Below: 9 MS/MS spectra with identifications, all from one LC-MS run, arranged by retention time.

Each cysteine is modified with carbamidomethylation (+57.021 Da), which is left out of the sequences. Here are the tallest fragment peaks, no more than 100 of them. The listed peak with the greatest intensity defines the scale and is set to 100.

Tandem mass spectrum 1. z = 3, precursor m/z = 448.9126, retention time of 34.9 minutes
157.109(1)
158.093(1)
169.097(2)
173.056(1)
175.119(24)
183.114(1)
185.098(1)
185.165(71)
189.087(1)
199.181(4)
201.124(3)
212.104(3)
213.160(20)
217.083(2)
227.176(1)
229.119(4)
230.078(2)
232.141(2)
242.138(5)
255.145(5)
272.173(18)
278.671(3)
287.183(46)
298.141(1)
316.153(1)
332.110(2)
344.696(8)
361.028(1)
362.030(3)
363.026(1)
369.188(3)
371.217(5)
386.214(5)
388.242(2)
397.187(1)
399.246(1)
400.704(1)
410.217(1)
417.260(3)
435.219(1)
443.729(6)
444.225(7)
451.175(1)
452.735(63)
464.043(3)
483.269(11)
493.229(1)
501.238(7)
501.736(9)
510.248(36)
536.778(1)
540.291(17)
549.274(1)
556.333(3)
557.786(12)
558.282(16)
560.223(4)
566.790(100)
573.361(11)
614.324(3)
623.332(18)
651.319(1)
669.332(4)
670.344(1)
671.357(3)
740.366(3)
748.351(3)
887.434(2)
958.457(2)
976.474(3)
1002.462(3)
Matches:
1. VIIDSEDGKGRR (99%)
Intensity explained: 81%
Protein: Citramalate synthase (SPO2130, Q5LRJ7)
Peak annotations: y(1)-H2O 157.109, y(1)-NH3 158.093, int DG 173.056, y(1) 175.119, a(2) 185.165, int SE-CO 189.087, int II-CO 199.181, int ID-CO 201.124, b(2) 213.160, int SE 217.083, int II 227.176, int ID 229.119, y(5)-NH3^2 278.671, y(5)^2 287.183, int IDS-H2O 298.141, int IDS 316.153, int DSE 332.110, y(6)^2 344.696, y(3)-NH3 371.217, y(3) 388.242, int GKGR 399.246, y(7)-NH3^2 400.704, y(8)-H2O^2 443.729, y(8)-NH3^2 444.225, y(8)^2 452.735, y(9)-H2O^2 501.238, y(9)-NH3^2 501.736, y(9)^2 510.248, y(5)-NH3 556.333, y(10)-H2O^2 557.786, y(10)-NH3^2 558.282, y(10)^2 566.790, y(5) 573.361, y(11)-H2O^2 614.324, y(11)^2 623.332, y(6)-NH3 671.357, y(8)-NH3 887.434, y(9)-NH3 1002.462

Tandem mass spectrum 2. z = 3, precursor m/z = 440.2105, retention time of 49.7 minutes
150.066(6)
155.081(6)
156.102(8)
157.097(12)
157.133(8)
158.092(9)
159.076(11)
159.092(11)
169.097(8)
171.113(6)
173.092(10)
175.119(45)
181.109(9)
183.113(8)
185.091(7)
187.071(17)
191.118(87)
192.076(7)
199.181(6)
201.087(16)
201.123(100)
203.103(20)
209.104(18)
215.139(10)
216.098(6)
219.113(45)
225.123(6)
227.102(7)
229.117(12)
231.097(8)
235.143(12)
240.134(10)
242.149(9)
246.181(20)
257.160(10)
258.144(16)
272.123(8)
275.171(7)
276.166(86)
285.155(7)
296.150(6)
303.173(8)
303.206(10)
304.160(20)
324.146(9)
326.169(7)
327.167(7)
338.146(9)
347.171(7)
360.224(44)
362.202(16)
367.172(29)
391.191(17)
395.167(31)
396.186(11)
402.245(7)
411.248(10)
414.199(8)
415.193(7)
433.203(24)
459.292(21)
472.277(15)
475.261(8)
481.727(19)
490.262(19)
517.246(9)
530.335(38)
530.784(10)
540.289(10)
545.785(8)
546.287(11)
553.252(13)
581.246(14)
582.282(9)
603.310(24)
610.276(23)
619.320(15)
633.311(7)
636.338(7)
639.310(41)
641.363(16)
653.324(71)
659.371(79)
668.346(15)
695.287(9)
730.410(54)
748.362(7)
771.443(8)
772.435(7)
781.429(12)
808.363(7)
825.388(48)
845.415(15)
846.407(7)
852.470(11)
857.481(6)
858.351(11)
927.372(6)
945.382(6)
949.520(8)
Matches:
1. VGEAHWGGYSQK (90%)
Intensity explained: 14%
Protein: Acrylyl-CoA reductase AcuI (acuI, Q5LS56)
Peak annotations: b(2) 157.097, immonium W 159.092, y(3)-NH3^2 173.092, y(2)-H2O 257.160, a(3) 258.144, y(2) 275.171, y(3) 362.202, y(8)^2 481.727, y(9)^2 517.246, y(5) 582.282, y(11)^2 610.276, y(6) 639.310, y(7)-NH3 808.363, y(7) 825.388
Apparently also in the isolation window: FAEAVGGVK (2+, m/z 439.24): b(2) 219.113, y(2) 246.181, y(4) 360.224, y(5) 459.292, y(7) 659.371, y(8) 730.410

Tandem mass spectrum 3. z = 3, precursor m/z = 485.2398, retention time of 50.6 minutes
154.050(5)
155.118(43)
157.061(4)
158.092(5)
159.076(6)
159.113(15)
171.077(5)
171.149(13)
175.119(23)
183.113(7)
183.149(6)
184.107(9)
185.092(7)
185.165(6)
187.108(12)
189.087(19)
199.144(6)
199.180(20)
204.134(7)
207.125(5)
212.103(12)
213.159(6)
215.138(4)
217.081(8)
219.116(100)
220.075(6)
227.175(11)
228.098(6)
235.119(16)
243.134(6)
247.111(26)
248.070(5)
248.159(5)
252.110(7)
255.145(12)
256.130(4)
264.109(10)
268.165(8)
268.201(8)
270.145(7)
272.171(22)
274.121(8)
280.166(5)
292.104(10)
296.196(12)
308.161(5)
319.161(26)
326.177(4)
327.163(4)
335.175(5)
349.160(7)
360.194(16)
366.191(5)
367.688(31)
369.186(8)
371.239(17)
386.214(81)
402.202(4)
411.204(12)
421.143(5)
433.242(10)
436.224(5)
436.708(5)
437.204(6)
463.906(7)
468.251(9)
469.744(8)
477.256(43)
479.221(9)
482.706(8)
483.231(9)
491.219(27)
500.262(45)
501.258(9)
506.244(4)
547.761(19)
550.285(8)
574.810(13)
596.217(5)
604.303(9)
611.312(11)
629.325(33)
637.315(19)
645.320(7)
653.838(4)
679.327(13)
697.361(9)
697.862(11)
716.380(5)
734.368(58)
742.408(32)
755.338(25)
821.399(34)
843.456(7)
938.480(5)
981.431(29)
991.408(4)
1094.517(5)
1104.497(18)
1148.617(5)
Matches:
1. M[Oxidation]VILCSPHNPGGR (99%)
Intensity explained: 56%
Protein: cysteine-S-conjugate beta-lyase (SPO3220, Q5LNI4)
Peak annotations: y(1)-NH3 158.092, y(1) 175.119, b(2)-CH4SO 183.113, int NP-CO 184.107, int SP 185.092, int VI-CO 185.165, int IL-CO 199.180, int PH-CO 207.125, int NP 212.103, int VI 213.159, a(2) 219.116, int CS-CO 220.075, int IL 227.175, int PH 235.119, b(2) 247.111, int CS 248.070, int HN 252.110, int LC 274.121, b(3)-CH4SO 296.196, y(6)^2 319.161, int PHN 349.160, b(3) 360.194, y(7)^2 367.688, y(4)-NH3 369.186, y(4) 386.214, y(8)-H2O^2 402.202, y(8)^2 411.204, y(12)^3 436.224, prec-CH4SO^3 463.906, y(9)-NH3^2 482.706, y(5)-NH3 483.231, y(9)^2 491.219, y(5) 500.262, y(10)^2 547.761, y(11)^2 604.303, y(6) 637.315, y(12)-NH3^2 645.320, y(12)^2 653.838, y(7) 734.368, y(8) 821.399, y(9) 981.431, y(10) 1094.517

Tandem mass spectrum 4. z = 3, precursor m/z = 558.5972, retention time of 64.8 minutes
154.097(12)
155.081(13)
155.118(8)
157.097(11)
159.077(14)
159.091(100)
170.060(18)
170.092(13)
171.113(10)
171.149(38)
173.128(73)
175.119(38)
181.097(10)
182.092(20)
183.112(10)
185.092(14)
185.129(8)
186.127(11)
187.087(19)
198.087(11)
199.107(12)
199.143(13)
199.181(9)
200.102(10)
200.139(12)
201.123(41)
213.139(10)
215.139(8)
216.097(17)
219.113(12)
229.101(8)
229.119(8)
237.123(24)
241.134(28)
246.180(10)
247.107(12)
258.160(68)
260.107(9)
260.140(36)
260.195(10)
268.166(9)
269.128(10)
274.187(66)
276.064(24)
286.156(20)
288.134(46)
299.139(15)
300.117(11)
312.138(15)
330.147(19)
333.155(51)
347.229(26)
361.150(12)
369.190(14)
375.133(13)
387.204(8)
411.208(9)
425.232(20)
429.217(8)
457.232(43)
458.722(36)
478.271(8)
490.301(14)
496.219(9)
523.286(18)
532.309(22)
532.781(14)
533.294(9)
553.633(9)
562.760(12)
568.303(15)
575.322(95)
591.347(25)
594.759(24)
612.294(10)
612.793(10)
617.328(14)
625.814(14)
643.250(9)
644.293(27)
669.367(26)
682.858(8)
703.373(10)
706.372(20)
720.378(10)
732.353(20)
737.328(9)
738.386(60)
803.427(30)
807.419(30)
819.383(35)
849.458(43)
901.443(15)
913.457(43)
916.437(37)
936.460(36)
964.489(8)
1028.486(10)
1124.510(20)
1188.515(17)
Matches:
1. VTWVCDPM[Oxidation]HGNTIK (99%)
Intensity explained: 29%
Protein: Phospho-2-dehydro-3-deoxyheptonate aldolase (SPO1942, Q5LS28)
Peak annotations: immonium W 159.091, a(2) 173.128, b(2)-H2O 183.112, b(2) 201.123, y(2) 260.195, b(3)-H2O 369.190, int VCD 375.133, b(3) 387.204, y(8)-CH4SO^2 425.232, y(8)^2 457.232, y(5) 532.309, y(10)-CH4SO^2 562.760, y(10)^2 594.759, y(11)-CH4SO^2 612.294, y(11)-CH4SO^2 M+1 612.793, y(11)^2 644.293, y(6) 669.367, y(12)^2 737.328, y(8)-CH4SO 849.458, y(8) 913.457, y(9)-CH4SO 964.489, y(9) 1028.486, y(10)-CH4SO 1124.510, y(10) 1188.515
Apparently also in the isolation window: VVPSDLDDVR (2+, m/z 557.79): y(1) 175.119, b(2) 199.143, y(2) 274.187, y(5) 617.328, y(6) 732.353, y(7) 819.383, y(8) 916.437

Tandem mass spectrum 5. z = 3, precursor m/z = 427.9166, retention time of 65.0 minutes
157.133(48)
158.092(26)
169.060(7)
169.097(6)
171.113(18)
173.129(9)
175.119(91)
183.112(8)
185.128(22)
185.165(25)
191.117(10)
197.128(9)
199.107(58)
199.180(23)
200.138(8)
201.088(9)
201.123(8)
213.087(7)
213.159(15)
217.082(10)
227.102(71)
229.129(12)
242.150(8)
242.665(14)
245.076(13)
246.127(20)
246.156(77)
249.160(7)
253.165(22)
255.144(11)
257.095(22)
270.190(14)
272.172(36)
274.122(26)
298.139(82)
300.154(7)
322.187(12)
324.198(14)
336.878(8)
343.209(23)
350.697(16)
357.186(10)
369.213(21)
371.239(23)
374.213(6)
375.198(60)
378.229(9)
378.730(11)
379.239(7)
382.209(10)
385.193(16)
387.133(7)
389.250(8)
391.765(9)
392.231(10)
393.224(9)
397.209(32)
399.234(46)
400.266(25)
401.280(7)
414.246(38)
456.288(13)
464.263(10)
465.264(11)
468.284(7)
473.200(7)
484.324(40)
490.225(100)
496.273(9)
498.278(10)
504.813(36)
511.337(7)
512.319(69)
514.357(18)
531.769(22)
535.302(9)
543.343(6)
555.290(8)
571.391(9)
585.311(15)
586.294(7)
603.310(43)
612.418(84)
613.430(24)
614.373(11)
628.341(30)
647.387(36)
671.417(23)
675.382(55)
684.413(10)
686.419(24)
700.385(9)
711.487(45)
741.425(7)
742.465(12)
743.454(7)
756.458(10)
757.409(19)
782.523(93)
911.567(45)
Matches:
1. LCPEAVVIKPR (99%)
Intensity explained: 31%
Protein: DNA polymerase IV (dinB, Q5LND1)
Peak annotations: y(1)-NH3 158.092, y(1) 175.119, a(2) 246.127, y(2)-NH3 255.144, y(2) 272.172, b(2) 274.122, int PEA 298.139, int EAV 300.154, y(9)^3 336.878, int CPE 387.133, y(7)^2 391.765, int PEAV 397.209, y(3) 400.266, y(8)^2 456.288, int PEAVV 496.273, y(9)^2 504.813, y(5) 612.418, y(6) 711.487, y(7) 782.523, y(8) 911.567
Apparently also in the isolation window: LREIYLDEAR (3+, m/z 426.57): y(2) 246.156, b(2) 270.190, y(3) 375.198, b(3) 399.234, y(4) 490.225, b(4) 512.319, y(5) 603.310, b(5) 675.382

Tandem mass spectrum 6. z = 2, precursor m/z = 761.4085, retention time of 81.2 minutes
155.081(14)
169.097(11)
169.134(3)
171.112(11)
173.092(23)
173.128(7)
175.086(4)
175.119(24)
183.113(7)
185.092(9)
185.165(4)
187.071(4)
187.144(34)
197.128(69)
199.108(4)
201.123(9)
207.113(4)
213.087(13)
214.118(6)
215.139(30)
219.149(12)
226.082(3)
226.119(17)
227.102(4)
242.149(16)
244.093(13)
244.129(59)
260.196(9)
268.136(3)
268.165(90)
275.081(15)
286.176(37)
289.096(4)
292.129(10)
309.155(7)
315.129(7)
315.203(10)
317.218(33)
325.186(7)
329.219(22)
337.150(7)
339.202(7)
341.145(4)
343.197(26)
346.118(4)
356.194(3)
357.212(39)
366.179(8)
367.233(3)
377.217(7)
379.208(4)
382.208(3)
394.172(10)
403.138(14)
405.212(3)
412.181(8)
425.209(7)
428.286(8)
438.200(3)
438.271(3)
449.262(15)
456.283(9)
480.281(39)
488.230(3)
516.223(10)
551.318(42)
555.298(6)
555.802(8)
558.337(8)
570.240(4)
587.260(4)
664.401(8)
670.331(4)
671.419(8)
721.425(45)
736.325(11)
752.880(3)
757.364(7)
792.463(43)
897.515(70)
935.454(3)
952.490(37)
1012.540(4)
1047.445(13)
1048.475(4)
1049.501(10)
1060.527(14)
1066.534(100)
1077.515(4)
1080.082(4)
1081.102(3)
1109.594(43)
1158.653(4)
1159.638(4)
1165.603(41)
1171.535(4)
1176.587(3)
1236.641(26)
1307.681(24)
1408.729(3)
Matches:
1. ITAAVNCAGIAYGIK (99%)
Intensity explained: 68%
Protein: 3-hydroxyacyl-CoA dehydrogenase, type II (SPO2487, Q5LQK2)
Peak annotations: int TA-H2O 155.081, int AV 171.112, int TA 173.092, a(2) 187.144, b(2)-H2O 197.128, int VN 214.118, b(2) 215.139, int TAA-H2O 226.119, int AAV 242.149, int TAA 244.129, y(2) 260.196, b(3)-H2O 268.165, int NC 275.081, b(3) 286.176, int CAG 289.096, int AYG 292.129, y(3) 317.218, a(4) 329.219, b(4)-H2O 339.202, int TAAV 343.197, int NCA 346.118, int AAVN 356.194, b(4) 357.212, int NCAG 403.138, int GIAY 405.212, a(5) 428.286, b(5)-H2O 438.271, b(5) 456.283, y(4) 480.281, y(5) 551.318, y(6) 664.401, y(7) 721.425, y(8) 792.463, y(9) 952.490, y(10)-NH3 1049.501, y(10) 1066.534, y(11) 1165.603, y(12) 1236.641, y(13) 1307.681, y(14) 1408.729

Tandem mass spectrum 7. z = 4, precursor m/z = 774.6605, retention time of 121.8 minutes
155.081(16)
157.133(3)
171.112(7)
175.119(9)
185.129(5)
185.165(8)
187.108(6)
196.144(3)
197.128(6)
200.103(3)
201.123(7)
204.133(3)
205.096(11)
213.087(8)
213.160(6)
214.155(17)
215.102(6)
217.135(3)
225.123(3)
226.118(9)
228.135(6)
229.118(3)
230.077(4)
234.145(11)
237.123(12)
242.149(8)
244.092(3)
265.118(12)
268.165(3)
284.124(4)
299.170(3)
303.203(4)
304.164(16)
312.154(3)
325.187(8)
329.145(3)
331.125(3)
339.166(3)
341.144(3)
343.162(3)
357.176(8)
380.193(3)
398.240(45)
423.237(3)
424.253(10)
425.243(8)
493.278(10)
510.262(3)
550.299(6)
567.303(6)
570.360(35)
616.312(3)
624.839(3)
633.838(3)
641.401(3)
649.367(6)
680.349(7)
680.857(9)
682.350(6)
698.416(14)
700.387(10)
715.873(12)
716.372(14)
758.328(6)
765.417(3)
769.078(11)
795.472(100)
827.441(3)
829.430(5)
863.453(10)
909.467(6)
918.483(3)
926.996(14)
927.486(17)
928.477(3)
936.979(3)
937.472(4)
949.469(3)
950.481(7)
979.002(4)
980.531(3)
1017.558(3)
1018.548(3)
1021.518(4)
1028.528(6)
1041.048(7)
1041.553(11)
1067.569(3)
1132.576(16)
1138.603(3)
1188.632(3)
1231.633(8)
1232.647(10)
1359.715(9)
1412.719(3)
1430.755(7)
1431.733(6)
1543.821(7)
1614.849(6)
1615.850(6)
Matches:
1. FGVFPDRVVDVQALAGDSVDNVPGAPGIGVK (99%)
Intensity explained: 55%
Protein: DNA polymerase I (polA, Q5LLS7)
Peak annotations: b(2) 205.096, int PGA 226.118, int GIG 228.135, int LAG 242.149, int AGD 244.092, int PGI 268.165, int VQA 299.170, y(3) 303.203, b(3) 304.164, int VPGA 325.187, int VDN 329.145, int AGDS 331.125, int DVQ 343.162, int LAGD 357.176, int PGAPG 380.193, y(9)^2 398.240, int PGIGV 424.253, int PGAPGI 493.278, y(6) 570.360, y(7) 641.401, b(12)^2 680.349, b(12)^2 M+1 680.857, int PDRVVD 682.350, y(8) 698.416, b(13)^2 715.873, b(13)^2 M+1 716.372, y(9) 795.472, b(16)-H2O^2 827.441, b(8) 918.483, b(18)-H2O^2 928.477, b(18)^2 937.472, b(9) 1017.558, b(10) 1132.576, b(11) 1231.633, b(11) M+1 1232.647, b(12) 1359.715, b(13)-H2O 1412.719, b(13) 1430.755, b(14) 1543.821, b(15) 1614.849, b(15) M+1 1615.850

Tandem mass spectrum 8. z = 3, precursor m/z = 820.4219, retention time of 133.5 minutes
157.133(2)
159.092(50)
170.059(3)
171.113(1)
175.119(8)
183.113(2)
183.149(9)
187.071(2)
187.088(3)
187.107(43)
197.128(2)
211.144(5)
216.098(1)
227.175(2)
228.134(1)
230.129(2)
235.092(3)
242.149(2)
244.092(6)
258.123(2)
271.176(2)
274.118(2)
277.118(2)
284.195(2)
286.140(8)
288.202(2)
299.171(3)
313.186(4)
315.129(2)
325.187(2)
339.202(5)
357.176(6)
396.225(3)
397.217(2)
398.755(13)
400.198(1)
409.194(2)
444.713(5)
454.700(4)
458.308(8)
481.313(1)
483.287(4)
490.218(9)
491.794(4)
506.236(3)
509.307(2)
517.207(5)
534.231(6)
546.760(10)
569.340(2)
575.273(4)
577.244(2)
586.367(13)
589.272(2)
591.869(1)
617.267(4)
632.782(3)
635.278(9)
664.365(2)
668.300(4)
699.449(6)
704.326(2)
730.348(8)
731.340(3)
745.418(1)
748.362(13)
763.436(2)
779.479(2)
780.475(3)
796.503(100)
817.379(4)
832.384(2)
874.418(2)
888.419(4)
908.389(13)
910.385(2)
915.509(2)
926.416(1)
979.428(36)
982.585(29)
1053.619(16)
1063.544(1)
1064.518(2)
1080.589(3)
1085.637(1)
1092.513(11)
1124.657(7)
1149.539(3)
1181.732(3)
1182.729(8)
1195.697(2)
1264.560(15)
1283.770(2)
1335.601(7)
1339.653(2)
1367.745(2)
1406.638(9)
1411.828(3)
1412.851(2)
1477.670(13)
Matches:
1. [Gln->pyro-Glu]-QVEGHTICALGDAAAWPIQGLIR (99%)
Intensity explained: 79%
Protein: NADH-quinone oxidoreductase subunit F (nuoF, Q5LPS2)
Peak annotations: immonium W 159.092, int LG 171.113, y(1) 175.119, a(2) 183.113, int PI-CO 183.149, int EG 187.071, int PI 211.144, int LI 227.175, int AW-CO 230.129, int IQ 242.149, int GDA 244.092, int AW 258.123, y(2)-NH3 271.176, int GLI 284.195, int VEG 286.140, y(2) 288.202, int IQG 299.171, int GDAA 315.129, int PIQ 339.202, int ALGD 357.176, int PIQG 396.225, y(7)^2 398.755, int AAAW 400.198, b(8)^2 454.700, y(4) 458.308, b(9)^2 490.218, y(8)^2 491.794, a(5) 506.236, int PIQGL 509.307, b(5)-NH3 517.207, b(5) 534.231, b(10)^2 546.760, y(5)-NH3 569.340, b(11)^2 575.273, y(5) 586.367, b(6)-H2O 617.267, b(12)^2 632.782, b(6) 635.278, b(13)^2 668.300, y(6) 699.449, b(7)-H2O 730.348, b(7)-NH3 731.340, b(7) 748.362, y(7)-NH3 779.479, y(7) 796.503, b(16)^2 832.384, b(8) 908.389, b(9) 979.428, y(8) 982.585, y(9) 1053.619, a(10) 1064.518, b(10) 1092.513, y(10) 1124.657, b(11) 1149.539, y(11) 1195.697, b(12) 1264.560, b(13) 1335.601, y(13) 1367.745, b(14) 1406.638, b(15) 1477.670

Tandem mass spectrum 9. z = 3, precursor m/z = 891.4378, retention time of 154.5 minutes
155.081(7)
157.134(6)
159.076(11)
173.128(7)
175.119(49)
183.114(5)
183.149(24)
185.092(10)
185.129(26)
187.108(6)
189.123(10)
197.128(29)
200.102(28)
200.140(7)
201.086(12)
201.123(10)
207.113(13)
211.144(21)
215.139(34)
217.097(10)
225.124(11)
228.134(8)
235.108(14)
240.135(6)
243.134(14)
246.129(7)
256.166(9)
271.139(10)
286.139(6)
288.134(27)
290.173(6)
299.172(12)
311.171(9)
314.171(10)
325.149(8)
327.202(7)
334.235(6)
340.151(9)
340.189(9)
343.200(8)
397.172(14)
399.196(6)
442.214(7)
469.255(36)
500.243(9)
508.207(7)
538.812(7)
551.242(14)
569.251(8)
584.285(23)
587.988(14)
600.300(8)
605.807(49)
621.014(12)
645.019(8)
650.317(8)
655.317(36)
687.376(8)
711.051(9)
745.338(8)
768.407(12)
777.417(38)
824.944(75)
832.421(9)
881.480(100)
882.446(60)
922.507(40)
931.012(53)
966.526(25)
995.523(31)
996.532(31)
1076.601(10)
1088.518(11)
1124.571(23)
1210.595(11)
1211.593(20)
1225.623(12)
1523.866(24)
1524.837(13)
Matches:
1. ELDGATVCIQTGTTTELNLADFFR (90%)
Intensity explained: 30%
Protein: Glutamate/glutamine/aspartate/asparagine ABC transporter, periplasmic substrate-binding protein (SPO0519, Q5LW24)
Peak annotations: y(1) 175.119, a(2) 215.139, b(2)-H2O 225.124, b(2) 243.134, int LDG 286.139, int NLA 299.172, b(3)-H2O 340.151, int IQT 343.200, b(4)-H2O 397.172, y(3) 469.255, b(6)-H2O 569.251, y(4) 584.285, y(5) 655.317, y(6) 768.407, y(7) 882.446, y(8) 995.523, y(8) M+1 996.532, y(9) 1124.571, y(10) 1225.623

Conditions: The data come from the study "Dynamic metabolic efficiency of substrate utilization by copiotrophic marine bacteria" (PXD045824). Species in the dataset: Alteromonas macleodii and Ruegeria pomeroyi DSS-3. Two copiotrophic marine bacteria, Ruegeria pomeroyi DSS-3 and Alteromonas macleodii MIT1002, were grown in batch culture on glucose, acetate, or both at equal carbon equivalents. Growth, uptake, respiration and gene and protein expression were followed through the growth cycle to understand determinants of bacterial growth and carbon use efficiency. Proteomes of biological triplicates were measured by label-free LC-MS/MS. Protein extracts, tryptic digest; trap and C18 Reprosil-Gold nanoLC column, 190 min formic acid/acetonitrile gradient; Orbitrap Fusion, orbitrap MS1 at 240000 resolution, data-dependent ion-trap MS/MS, label-free. The sample: strain: DSS-3; material: cells; medium: acetate. The proteins underwent trypsin digestion. Acquisition was done on Orbitrap Fusion.